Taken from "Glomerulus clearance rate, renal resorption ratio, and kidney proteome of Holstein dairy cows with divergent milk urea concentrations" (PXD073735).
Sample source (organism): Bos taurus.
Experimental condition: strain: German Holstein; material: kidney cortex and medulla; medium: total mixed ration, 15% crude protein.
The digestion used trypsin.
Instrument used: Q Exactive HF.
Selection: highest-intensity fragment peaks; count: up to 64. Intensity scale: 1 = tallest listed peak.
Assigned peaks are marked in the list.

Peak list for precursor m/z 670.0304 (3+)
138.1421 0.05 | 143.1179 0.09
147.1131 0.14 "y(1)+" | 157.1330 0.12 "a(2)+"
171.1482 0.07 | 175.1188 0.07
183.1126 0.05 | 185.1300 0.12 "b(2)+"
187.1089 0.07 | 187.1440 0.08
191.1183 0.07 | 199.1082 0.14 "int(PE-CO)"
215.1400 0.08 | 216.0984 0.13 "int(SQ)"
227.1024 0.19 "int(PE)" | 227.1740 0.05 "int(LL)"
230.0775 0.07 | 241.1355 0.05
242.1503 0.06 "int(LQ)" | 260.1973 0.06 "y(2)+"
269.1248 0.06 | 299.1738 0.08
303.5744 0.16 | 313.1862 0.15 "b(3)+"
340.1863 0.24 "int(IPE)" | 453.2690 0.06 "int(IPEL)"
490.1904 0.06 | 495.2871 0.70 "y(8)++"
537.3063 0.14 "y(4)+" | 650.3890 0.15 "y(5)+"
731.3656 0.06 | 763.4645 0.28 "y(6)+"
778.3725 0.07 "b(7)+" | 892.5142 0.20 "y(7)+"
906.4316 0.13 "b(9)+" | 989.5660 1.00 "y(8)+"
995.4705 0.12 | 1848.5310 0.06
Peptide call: ALQYSQSAGIPELLSW[+3.9949]LK (prob. 0.85)
Modified residues: oxidation to kynurenine on W16; Formula: C92H146N22O28; Theoretical neutral mass: 2007.0677 Da; Bond coverage: 11 of 17; Stretches of unproven order: A1-L2, Y4-S7, A8-G9, S15-W16